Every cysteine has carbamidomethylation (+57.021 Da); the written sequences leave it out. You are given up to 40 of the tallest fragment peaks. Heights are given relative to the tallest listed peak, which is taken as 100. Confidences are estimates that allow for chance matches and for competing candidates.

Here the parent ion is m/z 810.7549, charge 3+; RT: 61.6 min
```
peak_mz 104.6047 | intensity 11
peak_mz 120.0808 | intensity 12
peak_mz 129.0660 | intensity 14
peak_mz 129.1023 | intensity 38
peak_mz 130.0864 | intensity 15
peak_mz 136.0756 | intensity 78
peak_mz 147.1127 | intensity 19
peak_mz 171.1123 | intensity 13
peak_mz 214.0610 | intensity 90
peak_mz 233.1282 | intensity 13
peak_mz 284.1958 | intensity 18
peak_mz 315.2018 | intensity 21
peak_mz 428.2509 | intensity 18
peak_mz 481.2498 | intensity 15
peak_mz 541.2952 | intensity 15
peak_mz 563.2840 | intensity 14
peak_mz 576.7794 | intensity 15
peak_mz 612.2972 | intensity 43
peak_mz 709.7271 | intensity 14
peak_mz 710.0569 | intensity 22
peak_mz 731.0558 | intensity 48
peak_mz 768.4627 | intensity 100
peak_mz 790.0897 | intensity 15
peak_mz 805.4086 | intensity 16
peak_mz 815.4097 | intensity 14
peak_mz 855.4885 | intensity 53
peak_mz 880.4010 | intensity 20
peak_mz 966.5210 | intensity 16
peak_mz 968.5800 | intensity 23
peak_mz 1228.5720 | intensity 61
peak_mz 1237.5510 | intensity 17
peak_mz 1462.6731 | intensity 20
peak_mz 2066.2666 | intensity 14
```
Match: [Gln->pyro-Glu]-QQPYQM[Oxidation]RPSLYALSPVKEPAK - good
Elemental formula: C110H172N28O32S
Precursor error: +0.6 ppm
Explained intensity: 54%
Bonds covered: 7 of 20
Protein match: Synaptopodin (Synpo, Q8CC35)
Organism: Mus musculus
Neutral mass: 2429.243 Da
Assigned peaks:
ion	m/z
y1	147.1127
y3	315.2018
y7	768.4627
y8	855.4885
y8++	428.2509
y9	968.5800
y19+++	731.0558
b10	1228.5720
b12	1462.6731
y1-H2O	129.1023
y1-NH3	130.0864
imm(Y)	136.0756

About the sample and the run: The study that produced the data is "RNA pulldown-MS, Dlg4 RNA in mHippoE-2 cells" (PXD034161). The sample was prepared from Mus musculus. The sample: strain: mHippoE-2; material: hippocampal cell line lysate; extract: RNA pulldown, streptavidin-agarose, biotin elution. Proteins were cut into peptides with trypsin. Which instrument? Q Exactive HF.